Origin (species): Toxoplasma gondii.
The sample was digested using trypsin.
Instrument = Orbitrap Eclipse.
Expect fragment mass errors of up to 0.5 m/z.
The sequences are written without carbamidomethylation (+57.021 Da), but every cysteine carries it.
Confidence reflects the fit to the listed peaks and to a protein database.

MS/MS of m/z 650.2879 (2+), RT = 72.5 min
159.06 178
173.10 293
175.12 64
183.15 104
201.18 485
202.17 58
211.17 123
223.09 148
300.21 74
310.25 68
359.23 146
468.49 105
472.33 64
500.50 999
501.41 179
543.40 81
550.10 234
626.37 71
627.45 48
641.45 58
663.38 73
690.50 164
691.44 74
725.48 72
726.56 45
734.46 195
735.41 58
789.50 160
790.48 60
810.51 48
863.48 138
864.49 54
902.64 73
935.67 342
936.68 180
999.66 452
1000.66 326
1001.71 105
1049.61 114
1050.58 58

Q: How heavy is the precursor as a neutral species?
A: The value is 1298.561 Da, the product of (m/z − 1.00728) and 2.

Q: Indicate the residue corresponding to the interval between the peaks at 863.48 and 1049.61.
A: Between the peaks lies a gap of 186.13, matching tryptophan (W), for which the residue mass is 186.08.

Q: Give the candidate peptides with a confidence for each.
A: SYWEALDEMR
Estimated confidence: 0.99

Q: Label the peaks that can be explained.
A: y1 at 175.12; y5 at 663.38; y6 at 734.46; y7 at 863.48; y8 at 1049.61; a2 at 223.09; parent-H2O++ at 641.45; imm W at 159.06; y6 isotope at 735.41; y7 isotope at 864.49; y8 isotope at 1050.58